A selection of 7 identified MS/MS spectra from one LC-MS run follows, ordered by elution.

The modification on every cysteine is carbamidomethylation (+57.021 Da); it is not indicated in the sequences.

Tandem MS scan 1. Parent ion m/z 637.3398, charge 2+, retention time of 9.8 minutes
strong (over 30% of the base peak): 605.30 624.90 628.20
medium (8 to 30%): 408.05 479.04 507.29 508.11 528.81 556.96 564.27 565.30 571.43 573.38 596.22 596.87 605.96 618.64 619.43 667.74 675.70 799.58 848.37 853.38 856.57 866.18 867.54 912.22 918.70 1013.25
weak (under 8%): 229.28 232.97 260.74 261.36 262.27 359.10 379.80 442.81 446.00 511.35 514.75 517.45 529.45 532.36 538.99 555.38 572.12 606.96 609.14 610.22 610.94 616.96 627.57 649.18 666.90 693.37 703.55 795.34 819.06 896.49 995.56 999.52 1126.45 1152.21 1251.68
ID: M[Oxidation]IFAKPAHSQK
Reliability: near certain
Other contenders: none
Monoisotopic mass: 1272.6649 Da
Mass error: +0.1 ppm
Observed mass: 1272.665 Da
Explained peaks:
m/z 795.34: y7
m/z 866.18: y8
m/z 1013.25: y9
m/z 507.29: y9²⁺
m/z 1126.45: y10
m/z 260.74: b2
m/z 408.05: b3
m/z 479.04: b4
m/z 912.22: b8
m/z 649.18: y6-H2O
m/z 848.37: y8-H2O
m/z 232.97: a2
m/z 564.27: b10²⁺ or y10²⁺
m/z 628.20: precursor-H2O²⁺

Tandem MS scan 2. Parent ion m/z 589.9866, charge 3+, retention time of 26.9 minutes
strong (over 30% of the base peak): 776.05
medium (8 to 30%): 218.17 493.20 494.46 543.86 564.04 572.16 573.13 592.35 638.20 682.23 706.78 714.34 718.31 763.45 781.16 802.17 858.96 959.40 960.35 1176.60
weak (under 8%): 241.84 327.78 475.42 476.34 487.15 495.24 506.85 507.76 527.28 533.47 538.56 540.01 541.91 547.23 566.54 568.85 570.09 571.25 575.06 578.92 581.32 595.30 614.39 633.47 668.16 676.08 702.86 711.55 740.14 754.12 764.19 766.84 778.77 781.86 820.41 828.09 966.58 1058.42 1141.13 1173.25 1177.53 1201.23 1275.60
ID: AGNIHVPIGKVSFDDAK
Reliability: near certain
Other contenders: none
Monoisotopic mass: 1766.9315 Da
Mass error: +3.6 ppm
Observed mass: 1766.938 Da
Explained peaks:
m/z 218.17: y2
m/z 595.30: y5
m/z 682.23: y6
m/z 781.16: y7
m/z 966.58: y9
m/z 1176.60: y11
m/z 1275.60: y12
m/z 638.20: y12²⁺
m/z 706.78: y13²⁺
m/z 763.45: y14²⁺
m/z 820.41: y15²⁺
m/z 493.20: b5
m/z 592.35: b6
m/z 494.46: b10²⁺
m/z 543.86: b11²⁺
m/z 718.31: b14²⁺
m/z 776.05: b15²⁺
m/z 802.17: b8 or b16-H2O²⁺
m/z 1177.53: y11 M+1

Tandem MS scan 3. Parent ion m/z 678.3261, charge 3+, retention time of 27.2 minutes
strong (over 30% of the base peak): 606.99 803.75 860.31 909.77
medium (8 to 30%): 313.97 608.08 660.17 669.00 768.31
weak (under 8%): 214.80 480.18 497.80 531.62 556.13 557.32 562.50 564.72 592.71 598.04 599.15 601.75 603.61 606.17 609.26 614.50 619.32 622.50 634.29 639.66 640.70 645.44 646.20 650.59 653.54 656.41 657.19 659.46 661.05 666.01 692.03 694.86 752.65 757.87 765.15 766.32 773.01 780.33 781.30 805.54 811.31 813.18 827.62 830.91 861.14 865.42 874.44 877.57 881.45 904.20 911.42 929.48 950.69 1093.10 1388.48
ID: DVVLAM[Oxidation]DAASSEFYNKEK
Reliability: very likely
Other contenders: none
Monoisotopic mass: 2031.9459 Da
Mass error: +5.2 ppm
Observed mass: 2031.956 Da
Explained peaks:
m/z 601.75: y10²⁺
m/z 1388.48: y12
m/z 694.86: y12²⁺
m/z 768.31: y13²⁺
m/z 803.75: y14²⁺
m/z 860.31: y15²⁺
m/z 909.77: y16²⁺
m/z 606.99: y16³⁺
m/z 214.80: b2
m/z 313.97: b3
m/z 480.18: b5-H2O
m/z 813.18: b8-H2O

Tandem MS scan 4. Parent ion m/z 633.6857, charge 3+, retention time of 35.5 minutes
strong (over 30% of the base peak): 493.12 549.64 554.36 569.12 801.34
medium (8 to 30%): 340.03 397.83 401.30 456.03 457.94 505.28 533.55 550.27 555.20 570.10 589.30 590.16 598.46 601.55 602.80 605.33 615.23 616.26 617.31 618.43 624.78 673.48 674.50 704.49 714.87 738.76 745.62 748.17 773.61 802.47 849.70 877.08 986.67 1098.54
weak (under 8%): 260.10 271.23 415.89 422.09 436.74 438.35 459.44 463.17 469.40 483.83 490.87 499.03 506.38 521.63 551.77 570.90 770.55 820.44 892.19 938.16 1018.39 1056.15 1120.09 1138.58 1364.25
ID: ARNFSAGPAILPESVLEK
Reliability: very likely
Other contenders: none
Monoisotopic mass: 1898.0262 Da
Mass error: +4.8 ppm
Observed mass: 1898.035 Da
Explained peaks:
m/z 457.94: y8²⁺
m/z 436.74: b9²⁺
m/z 493.12: b10²⁺
m/z 877.08: b17²⁺
m/z 505.28: y9-H2O²⁺
m/z 770.55: y15-H2O²⁺
m/z 401.30: b8²⁺ or y7²⁺
m/z 549.64: y10²⁺ or b11²⁺
m/z 589.30: b12-H2O²⁺ or y11-H2O²⁺
m/z 598.46: y11²⁺ or b12²⁺
m/z 704.49: y6 or b7
m/z 801.34: y7 or b8
m/z 1098.54: y10 or b11

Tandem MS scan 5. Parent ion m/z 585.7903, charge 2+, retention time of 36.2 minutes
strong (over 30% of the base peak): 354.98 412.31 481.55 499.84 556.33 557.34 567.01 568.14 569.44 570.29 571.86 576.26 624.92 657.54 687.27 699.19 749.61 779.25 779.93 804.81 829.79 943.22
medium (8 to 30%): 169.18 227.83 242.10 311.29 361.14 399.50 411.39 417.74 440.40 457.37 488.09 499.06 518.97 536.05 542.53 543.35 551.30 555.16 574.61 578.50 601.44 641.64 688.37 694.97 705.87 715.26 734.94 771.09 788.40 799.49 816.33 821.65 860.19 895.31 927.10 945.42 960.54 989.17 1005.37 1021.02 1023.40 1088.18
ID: NLIDFEKEY
Reliability: very likely
Other contenders: none
Monoisotopic mass: 1169.5605 Da
Mass error: +4.8 ppm
Observed mass: 1169.566 Da
Explained peaks:
m/z 568.14: y4
m/z 715.26: y5
m/z 943.22: y7
m/z 227.83: b2
m/z 860.19: b7
m/z 989.17: b8

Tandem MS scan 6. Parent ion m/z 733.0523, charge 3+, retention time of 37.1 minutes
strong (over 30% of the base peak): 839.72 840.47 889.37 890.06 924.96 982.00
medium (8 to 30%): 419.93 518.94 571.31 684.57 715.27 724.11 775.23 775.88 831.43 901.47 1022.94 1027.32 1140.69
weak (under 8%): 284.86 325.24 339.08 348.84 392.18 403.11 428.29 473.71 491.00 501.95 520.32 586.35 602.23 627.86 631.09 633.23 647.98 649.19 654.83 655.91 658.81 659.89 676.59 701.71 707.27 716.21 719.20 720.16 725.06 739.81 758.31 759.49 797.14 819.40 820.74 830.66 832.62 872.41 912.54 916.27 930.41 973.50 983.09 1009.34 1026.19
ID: YANAVEACDNIQTFKLIVK
Reliability: near certain
Other contenders: none
Monoisotopic mass: 2196.1249 Da
Mass error: +4.6 ppm
Observed mass: 2196.135 Da
Explained peaks:
m/z 659.89: y11²⁺
m/z 775.88: y13²⁺
m/z 839.72: y14²⁺
m/z 889.37: y15²⁺
m/z 924.96: y16²⁺
m/z 982.00: y17²⁺
m/z 719.20: b7
m/z 1026.19: b18²⁺

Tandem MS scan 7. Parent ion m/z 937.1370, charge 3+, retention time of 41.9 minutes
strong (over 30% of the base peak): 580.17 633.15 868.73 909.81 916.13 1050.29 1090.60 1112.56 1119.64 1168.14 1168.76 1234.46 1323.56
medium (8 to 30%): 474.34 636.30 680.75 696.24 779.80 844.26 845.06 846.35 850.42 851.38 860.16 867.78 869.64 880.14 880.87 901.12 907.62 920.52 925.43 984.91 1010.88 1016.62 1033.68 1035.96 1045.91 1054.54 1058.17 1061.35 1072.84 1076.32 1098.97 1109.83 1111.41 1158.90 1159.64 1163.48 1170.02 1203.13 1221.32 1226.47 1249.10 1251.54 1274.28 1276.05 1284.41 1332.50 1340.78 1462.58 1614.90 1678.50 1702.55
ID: QLLQDLGREPTPEEIGAEMDLPTEK
Reliability: very likely
Other contenders: none
Monoisotopic mass: 2808.3851 Da
Mass error: +1.4 ppm
Observed mass: 2808.389 Da
Explained peaks:
m/z 474.34: y4
m/z 1033.68: y9
m/z 1090.60: y10
m/z 779.80: y14²⁺
m/z 1050.29: y19²⁺
m/z 1251.54: b11
m/z 1054.54: b19²⁺
m/z 1168.76: b21²⁺
m/z 580.17: b5-H2O
m/z 880.14: b16-H2O²⁺
m/z 1159.64: b21-H2O²⁺

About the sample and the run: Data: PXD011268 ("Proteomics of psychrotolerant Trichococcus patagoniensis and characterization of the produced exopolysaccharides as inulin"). Organism of origin: Trichococcus patagoniensis. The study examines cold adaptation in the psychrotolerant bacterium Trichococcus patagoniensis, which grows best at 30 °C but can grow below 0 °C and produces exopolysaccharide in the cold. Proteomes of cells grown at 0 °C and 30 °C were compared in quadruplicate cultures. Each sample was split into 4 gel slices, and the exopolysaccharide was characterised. Sample conditions: strain: DSM 18806T; material: cells; treatment: growth at 0 °C; extract: French press lysate, in-gel tryptic digest; fraction: gel slice c. Digestion: trypsin. Spectra were acquired by CID fragmentation; the instrument was LTQ Orbitrap. Fragment masses are of low resolution, good to about 0.5 m/z.